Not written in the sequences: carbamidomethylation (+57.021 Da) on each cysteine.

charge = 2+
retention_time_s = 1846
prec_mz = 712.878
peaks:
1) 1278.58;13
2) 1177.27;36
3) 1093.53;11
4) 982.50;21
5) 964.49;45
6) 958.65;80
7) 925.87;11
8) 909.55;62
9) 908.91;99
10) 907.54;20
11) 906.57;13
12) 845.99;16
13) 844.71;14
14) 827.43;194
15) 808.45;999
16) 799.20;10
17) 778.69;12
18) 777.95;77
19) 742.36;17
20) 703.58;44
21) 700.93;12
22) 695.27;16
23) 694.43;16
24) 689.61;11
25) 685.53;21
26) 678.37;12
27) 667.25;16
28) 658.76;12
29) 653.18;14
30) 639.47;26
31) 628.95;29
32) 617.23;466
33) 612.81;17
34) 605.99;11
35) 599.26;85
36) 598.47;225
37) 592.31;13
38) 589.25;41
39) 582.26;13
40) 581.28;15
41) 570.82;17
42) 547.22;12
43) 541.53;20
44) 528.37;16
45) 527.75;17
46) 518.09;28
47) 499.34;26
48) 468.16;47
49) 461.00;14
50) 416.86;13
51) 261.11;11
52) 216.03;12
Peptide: AEMEGVPLPPGVTK
Conf.: 99%
PTMs: none
Monoisotopic mass: 1423.7381 Da
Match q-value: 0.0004
Order taken from the database: A1-E4, P7-L8, P9-K14
What each peak is: 598.47: y6, 808.45: y8, 907.54: y9, 964.49: y10, 518.09: b5, 617.23: b6, 827.43: b8, 589.25: a6

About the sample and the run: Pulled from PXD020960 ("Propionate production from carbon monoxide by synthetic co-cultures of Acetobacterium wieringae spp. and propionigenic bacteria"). Organisms in this study: Acetobacterium wieringae and Anaerotignum neopropionicum DSM 3847. Experimental condition: strain: Acetobacterium wieringae strain JM + Anaerotignum neopropionicum DSM 3847; material: cell pellet; treatment: carbon monoxide with 20 mM acetate; medium: basal medium with 1 mM formate, 0.1 g/L yeast extract, 20 mM acetate, CO/N2/CO2 (50:30:20) headspace; time: day 15; extract: SDS lysate, in-gel trypsin digest; fraction: gel slice 1. Proteolytic enzyme: trypsin. Instrument: LTQ Orbitrap (fragmentation by CID). Fragment masses are of low resolution, good to about 0.5 m/z.